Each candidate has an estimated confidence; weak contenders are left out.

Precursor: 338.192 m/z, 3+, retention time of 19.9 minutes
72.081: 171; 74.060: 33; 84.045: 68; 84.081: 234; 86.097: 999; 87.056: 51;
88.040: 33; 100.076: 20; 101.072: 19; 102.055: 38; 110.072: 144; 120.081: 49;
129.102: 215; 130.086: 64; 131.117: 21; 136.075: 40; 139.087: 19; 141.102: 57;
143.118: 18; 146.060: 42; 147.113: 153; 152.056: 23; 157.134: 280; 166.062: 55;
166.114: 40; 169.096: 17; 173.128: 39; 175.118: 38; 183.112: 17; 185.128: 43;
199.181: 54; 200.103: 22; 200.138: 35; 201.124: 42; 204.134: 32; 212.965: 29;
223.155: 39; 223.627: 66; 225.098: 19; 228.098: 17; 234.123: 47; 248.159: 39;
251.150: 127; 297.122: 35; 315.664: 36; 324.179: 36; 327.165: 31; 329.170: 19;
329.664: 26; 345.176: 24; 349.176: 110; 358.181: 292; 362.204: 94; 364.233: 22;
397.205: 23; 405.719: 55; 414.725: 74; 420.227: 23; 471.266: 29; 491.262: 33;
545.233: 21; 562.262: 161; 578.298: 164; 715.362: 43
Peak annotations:
147.113 y1 +K
74.060 y1^2+
420.227 y3 +C[+71.0371]V
491.262 y4 +A
578.298 y5 +S
715.362 y6 +H
358.181 y6^2+
414.725 y7^2+ +L
471.266 y8^2+ +L
185.128 b2 +AL
129.102 y1-H2O
130.086 y1-NH3
349.176 y6-H2O^2+
405.719 y7-H2O^2+
157.134 a2
223.155 int. LH-CO
225.098 int. HS
251.150 int. LH
364.233 int. LLH
72.081 immonium V
84.081 immonium K-NH3
86.097 immonium L/I
110.072 immonium H
Top hit: ALLHSAC[+71.0371]VK
Certainty: very strong
Calculated mass: 1011.5535 Da
Protein: Zeta-crystallin (CRYZ, O97764)
Position in protein: 139-147
Species: Bos taurus
Order taken from the database: C7-V8

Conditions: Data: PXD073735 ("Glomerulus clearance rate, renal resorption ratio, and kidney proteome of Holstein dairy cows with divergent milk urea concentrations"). Species sampled: Bos taurus. Recorded for this sample: strain: German Holstein; material: kidney cortex and medulla; medium: total mixed ration, 15% crude protein. Protease: trypsin. Data acquired on Q Exactive HF.